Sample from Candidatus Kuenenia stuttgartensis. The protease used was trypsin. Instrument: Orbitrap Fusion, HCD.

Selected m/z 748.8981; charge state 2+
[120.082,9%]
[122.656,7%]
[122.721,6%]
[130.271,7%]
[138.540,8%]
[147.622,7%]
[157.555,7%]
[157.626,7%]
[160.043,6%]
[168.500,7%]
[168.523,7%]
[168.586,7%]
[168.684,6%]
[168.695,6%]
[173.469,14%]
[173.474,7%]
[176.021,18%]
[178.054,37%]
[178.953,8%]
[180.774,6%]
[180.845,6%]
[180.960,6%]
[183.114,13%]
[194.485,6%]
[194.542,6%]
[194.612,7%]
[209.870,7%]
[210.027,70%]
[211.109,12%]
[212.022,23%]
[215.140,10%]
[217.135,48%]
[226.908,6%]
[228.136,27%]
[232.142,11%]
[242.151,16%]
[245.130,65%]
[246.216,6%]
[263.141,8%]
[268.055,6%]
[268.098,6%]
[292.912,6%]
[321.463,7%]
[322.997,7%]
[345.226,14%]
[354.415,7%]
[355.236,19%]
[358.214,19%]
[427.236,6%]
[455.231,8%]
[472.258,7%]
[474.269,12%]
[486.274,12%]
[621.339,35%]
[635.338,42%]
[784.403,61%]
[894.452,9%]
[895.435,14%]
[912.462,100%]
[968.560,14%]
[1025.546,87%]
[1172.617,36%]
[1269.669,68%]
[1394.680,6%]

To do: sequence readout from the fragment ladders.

At charge 2+, a precursor m/z of 748.8981 gives a neutral mass of 1495.782 Da.

y ions: C-terminus first, starting mass water plus a proton (19.018):
y2 232.142: +213.124 = tentatively G + R, or N + V, order unknown
y3 345.226: +113.084 = L/I
y4 474.269: +129.043 = E
y5 621.339: +147.070 = F
y6 784.403: +163.064 = Y
y7 912.462: +128.059 = Q
y8 1025.546: +113.084 = L/I
y9 1172.617: +147.071 = F
y10 1269.669: +97.052 = P
From the final y ion to the whole peptide (MH+): 227.12 = tentatively A + R, or L/I + N, or Q + V, order unknown

The b series is read from the N-terminus and starts from a proton (1.007):
b2 228.136: +227.129 = tentatively A + R, or L/I + N, or Q + V, order unknown
b4 472.258: +244.122 = tentatively F + P, or L/I + M, order unknown

That gives (227.129 Da)PFLQYFEL(213.124 Da); these steps do not settle the rest. L is written for L/I.

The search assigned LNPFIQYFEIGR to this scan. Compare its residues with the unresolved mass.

Gap 227.129 -> LN (227.127)
Gap 213.124 -> GR (213.123)
The whole peptide comes to 1495.782 Da, against 1495.782 measured.

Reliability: confident
Matched peaks:
y2: 232.14
y3: 345.23
y4: 474.27
y5: 621.34
y6: 784.40
y7: 912.46
y8: 1025.55
y9: 1172.62
y10: 1269.67
y10^2+: 635.34
b2: 228.14
b4: 472.26
y7-H2O: 894.45
y7-NH3: 895.44
b2-NH3: 211.11
b4-NH3: 455.23
int. PF-CO: 217.14
int. IQ: 242.15
int. PF: 245.13
int. PFI: 358.21
int. PFIQ: 486.27
imm(F): 120.08